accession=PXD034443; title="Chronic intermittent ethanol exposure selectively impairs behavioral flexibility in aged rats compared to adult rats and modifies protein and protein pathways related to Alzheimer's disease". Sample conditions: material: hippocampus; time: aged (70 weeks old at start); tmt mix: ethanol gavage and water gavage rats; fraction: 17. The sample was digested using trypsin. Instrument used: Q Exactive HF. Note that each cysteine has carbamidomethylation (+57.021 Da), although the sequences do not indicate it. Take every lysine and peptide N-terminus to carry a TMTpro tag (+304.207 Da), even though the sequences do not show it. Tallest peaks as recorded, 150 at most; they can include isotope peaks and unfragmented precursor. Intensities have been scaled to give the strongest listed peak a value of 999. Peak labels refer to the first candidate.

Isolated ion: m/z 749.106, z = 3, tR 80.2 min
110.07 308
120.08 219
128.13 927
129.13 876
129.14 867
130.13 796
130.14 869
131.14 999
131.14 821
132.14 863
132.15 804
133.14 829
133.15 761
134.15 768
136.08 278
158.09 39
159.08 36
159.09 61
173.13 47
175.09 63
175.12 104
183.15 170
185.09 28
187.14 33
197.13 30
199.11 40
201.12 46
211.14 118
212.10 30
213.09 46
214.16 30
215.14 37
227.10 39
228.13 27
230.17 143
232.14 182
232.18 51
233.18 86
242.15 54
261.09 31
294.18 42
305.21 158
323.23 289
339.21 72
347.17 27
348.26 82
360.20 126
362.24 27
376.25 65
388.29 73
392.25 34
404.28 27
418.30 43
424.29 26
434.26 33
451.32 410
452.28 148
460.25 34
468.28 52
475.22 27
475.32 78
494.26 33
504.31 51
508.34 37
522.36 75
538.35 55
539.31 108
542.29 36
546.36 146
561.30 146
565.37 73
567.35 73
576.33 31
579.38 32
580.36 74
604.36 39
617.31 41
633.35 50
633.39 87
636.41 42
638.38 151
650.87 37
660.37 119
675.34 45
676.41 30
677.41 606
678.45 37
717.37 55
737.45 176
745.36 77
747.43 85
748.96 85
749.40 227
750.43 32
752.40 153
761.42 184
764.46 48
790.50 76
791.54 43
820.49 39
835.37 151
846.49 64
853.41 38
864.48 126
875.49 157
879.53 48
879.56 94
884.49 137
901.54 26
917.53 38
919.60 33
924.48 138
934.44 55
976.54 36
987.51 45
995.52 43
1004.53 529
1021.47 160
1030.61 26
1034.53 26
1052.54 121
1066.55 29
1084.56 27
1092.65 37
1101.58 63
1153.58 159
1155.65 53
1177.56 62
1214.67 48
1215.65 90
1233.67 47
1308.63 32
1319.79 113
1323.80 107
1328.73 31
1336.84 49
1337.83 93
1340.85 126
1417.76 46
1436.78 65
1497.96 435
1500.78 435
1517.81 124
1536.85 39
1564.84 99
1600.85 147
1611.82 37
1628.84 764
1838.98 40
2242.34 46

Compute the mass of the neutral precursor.
Neutral mass: 2244.296 Da; formula: (m/z − 1.00728) × 3.

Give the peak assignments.
451.32 y(1) +K
580.36 y(2) +E
677.41 y(3) +P
339.21 y(3)++
790.50 y(4) +L
362.24 b(1) +G
475.32 b(2) +L
546.36 b(3) +A
633.39 b(4) +S
747.43 b(5) +N
875.49 b(6) +Q
1004.53 b(7) +E
1101.58 b(8) +P
1214.67 b(9) +L
901.54 y(5)-NH3
987.51 b(7)-NH3
1084.56 b(8)-NH3
976.54 a(7)
452.28 internal PLLQ
565.37 internal PLLQL
305.21 whole tag
128.13 tag reporter
129.13 tag reporter
129.14 tag reporter
130.13 tag reporter
130.14 tag reporter
131.14 tag reporter
131.14 tag reporter
132.14 tag reporter
132.15 tag reporter
133.14 tag reporter
133.15 tag reporter
134.15 tag reporter

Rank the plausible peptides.
GLASNQEPLLQLPEK
Est. probability: 0.99

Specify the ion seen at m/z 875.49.
The ion at m/z 875.49 is b(6), corresponding to the first 6 residues (GLASNQ), charge 1+.

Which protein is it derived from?
Transforming, acidic coiled-coil containing protein 2 (Tacc2, A0A0G2K598), residues 2524 to 2538.